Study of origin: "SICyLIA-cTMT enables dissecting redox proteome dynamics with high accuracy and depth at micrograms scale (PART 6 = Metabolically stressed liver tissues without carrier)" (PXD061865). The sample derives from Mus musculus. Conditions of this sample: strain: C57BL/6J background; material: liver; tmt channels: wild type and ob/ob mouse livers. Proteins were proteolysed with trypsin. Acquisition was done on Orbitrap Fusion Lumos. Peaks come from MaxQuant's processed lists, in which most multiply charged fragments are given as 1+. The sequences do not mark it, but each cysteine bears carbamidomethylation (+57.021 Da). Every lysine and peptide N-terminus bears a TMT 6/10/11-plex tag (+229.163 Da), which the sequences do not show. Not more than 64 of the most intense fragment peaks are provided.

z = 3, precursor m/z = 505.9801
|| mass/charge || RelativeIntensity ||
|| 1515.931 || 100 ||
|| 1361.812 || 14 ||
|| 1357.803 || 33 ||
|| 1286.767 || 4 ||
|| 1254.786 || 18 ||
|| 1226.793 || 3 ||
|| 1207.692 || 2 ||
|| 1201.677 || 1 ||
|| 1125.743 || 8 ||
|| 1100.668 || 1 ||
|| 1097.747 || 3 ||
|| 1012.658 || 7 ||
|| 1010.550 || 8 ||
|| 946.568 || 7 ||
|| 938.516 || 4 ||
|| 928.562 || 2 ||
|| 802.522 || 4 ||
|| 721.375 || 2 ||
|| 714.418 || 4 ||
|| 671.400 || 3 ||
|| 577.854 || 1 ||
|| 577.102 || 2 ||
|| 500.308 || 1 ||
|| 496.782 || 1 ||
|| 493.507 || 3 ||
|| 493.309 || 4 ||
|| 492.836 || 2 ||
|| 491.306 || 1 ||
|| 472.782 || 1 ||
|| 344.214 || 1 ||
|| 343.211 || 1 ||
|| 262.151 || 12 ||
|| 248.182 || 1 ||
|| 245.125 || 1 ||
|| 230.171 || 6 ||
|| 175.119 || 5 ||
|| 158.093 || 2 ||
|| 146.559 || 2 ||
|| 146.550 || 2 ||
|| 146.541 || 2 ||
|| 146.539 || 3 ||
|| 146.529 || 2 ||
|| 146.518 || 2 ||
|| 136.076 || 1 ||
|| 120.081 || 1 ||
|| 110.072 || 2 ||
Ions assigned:
158.093 → y1-NH3
175.119 → y1
230.171 → tag ion
245.125 → y2-NH3
262.151 → y2
344.214 → b1
500.308 → precursor-NH3^3+
714.418 → y6
802.522 → b3
1012.658 → b5
1097.747 → a6
1125.743 → b6
1226.793 → a7
1254.786 → b7
1515.931 → precursor
Candidate sequences:
1) NTKPLLQ(deam)SR, near certain
Modified residues: deamidation on Q7 | Chemical formula: C61[13C]8H120N16[15N]2O19 | Theoretical neutral mass: 1514.9186 Da | Explained intensity: 60% | Backbone bonds with an ion: 6 of 8 | Neutral mass: 1514.918 Da | Stretches of unproven order: T2-K3, P4-L5